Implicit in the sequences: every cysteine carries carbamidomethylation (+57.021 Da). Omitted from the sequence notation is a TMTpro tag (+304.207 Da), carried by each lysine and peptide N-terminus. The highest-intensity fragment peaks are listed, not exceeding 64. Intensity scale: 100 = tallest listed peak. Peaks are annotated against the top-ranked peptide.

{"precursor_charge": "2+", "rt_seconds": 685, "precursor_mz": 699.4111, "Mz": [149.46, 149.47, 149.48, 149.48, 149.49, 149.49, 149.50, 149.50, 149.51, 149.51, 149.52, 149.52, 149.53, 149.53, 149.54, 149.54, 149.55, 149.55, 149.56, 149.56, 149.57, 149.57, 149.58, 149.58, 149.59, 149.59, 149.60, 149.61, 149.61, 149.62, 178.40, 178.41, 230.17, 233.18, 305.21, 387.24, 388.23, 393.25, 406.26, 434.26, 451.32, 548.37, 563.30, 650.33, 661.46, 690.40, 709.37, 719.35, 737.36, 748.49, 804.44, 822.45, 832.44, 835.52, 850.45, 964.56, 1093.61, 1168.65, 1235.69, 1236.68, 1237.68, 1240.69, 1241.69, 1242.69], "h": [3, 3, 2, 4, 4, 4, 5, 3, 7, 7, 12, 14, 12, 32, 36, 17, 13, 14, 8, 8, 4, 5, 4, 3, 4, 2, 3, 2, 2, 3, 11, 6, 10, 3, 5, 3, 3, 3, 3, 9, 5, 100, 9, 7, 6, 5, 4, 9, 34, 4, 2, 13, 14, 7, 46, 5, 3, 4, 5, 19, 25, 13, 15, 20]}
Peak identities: 451.32 is y1 | 548.37 is y2 | 661.46 is y3 | 748.49 is y4 | 835.52 is y5 | 964.56 is y6 | 434.26 is b1 | 563.30 is b2 | 650.33 is b3 | 737.36 is b4 | 850.45 is b5 | 719.35 is b4-H2O | 832.44 is b5-H2O | 406.26 is a1 | 709.37 is a4 | 822.45 is a5 | 690.40 is prec-H2O²⁺ | 305.21 is whole tag
Proposed sequence: EESSIPK
Confidence: firm
Lower-ranked matches: none found
Chemical formula: C49[13C]14H106N10[15N]4O20
Theoretical neutral mass: 1396.8059 Da
Cleavages seen: 6 of 6
Protein: Elongator complex protein 1 (ELP1, O95163)
Neutral mass: 1396.808 Da

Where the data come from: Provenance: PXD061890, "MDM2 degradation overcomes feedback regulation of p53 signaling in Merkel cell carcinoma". The biological material was derived from Homo sapiens. Proteolytic enzyme: trypsin. Which instrument and fragmentation? Orbitrap Fusion Lumos and HCD.